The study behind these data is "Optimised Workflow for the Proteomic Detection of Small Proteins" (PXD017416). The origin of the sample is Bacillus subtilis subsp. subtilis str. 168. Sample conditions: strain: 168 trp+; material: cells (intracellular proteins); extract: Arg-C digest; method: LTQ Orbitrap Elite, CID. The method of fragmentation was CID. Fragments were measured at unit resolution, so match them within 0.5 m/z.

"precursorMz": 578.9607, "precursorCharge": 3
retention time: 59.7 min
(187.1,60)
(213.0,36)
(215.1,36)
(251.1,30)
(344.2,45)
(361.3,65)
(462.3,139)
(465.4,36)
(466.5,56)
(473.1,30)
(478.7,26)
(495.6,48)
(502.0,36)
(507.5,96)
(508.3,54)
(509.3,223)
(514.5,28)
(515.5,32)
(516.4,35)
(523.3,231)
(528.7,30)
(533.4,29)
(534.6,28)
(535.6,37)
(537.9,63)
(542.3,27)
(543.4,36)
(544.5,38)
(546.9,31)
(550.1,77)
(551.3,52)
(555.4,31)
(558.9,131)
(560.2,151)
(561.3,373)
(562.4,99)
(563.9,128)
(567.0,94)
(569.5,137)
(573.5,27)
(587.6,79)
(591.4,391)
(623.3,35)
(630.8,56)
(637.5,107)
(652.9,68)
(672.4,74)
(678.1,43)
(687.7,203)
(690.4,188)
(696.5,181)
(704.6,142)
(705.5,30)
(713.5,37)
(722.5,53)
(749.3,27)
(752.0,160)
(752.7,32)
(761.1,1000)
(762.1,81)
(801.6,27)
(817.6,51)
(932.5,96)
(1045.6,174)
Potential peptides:
1) DVESMVRDLVETSVR: very strong
Modified residues: none | Backbone bonds with an ion: 10 of 14 | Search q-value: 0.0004 | Source protein: ATP-dependent protease ATPase subunit ClpY (clpY, P39778) | Taxon: Bacillus subtilis | Neutral mass: 1733.860 Da
Fragment matches: 761.1 = y_13^2; 591.4 = y_5; 523.3 = b_9^2; 687.7 = y_12-H2O^2 or b_12^2; 690.4 = y_6; 696.5 = y_12^2; 1045.6 = b_9; 752.0 = y_13-H2O^2; 462.3 = y_4; 563.9 = b_10-H2O^2; 637.5 = b_11^2; 932.5 = b_8; 587.6 = y_10^2; 652.9 = y_11^2; 361.3 = y_3; 537.9 = y_9^2; 187.1 = a_2; 344.2 = b_3; 215.1 = b_2